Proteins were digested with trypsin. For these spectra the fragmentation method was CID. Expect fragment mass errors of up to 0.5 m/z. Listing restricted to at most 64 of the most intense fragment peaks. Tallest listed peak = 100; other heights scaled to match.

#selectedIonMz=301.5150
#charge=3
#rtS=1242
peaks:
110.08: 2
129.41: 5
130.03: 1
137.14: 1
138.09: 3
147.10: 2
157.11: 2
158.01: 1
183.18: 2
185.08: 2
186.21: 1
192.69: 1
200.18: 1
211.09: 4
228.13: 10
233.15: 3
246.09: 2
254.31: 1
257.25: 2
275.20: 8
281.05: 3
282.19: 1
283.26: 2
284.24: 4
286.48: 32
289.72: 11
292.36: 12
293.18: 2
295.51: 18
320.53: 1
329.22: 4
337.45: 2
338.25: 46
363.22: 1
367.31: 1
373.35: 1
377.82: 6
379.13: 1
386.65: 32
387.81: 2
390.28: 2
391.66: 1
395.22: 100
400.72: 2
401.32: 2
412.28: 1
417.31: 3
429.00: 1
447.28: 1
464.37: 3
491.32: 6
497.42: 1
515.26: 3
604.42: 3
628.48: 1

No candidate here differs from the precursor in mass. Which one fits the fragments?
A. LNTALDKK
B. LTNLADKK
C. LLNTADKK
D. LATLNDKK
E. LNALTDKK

Best fit: E
Matched b and y ions per candidate: 11 for A, 8 for B, 8 for C, 9 for D and 13 for E.

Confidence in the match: confident
Fragment ions: 275.20 y2, 138.09 y2²⁺, 491.32 y4, 246.09 y4²⁺, 604.42 y5, 338.25 y6²⁺, 395.22 y7²⁺, 228.13 b2, 211.09 b2-NH3, 295.51 precursor-H2O³⁺